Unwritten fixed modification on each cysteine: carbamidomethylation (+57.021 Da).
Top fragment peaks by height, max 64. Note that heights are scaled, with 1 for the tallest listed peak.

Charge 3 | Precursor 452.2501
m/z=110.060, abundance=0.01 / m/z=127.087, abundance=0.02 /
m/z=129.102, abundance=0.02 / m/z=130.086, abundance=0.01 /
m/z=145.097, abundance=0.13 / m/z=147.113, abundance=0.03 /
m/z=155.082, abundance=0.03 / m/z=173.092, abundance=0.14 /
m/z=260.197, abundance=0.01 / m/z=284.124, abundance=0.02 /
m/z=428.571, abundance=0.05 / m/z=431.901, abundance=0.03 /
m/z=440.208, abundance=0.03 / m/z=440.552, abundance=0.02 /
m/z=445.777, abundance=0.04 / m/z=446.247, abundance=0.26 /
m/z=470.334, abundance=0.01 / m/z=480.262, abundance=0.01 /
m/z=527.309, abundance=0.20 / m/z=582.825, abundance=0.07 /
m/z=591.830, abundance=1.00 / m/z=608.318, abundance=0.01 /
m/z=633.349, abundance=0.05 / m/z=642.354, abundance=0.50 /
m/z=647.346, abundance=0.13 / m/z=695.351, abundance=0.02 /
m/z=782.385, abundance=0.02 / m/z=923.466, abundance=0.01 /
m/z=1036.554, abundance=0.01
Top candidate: ATEYYRTPLLK
Confidence in the match: 0.99
Other contenders: nothing close
Elemental formula: C63H99N15O18
Theoretical neutral mass: 1353.7293 Da
Precursor mass error: -0.6 ppm
Bonds covered: 7 of 10
Precursor neutral mass: 1353.728 Da
Interpreted peaks: y9++ at 591.830, y10++ at 642.354, precursor-H2O+++ at 446.247, y8++ at 527.309, b2 at 173.092, a2 at 145.097, y9-H2O++ at 582.825, y10+++ at 428.571, y10-H2O++ at 633.349, y7++ at 445.777, y1 at 147.113, b2-H2O at 155.082, b3-H2O at 284.124, y1-H2O at 129.102, y2 at 260.197, y4 at 470.334, y1-NH3 at 130.086

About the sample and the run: The sample: run type: standard. Dissociation method: HCD. These are synthetic peptides, not a digest.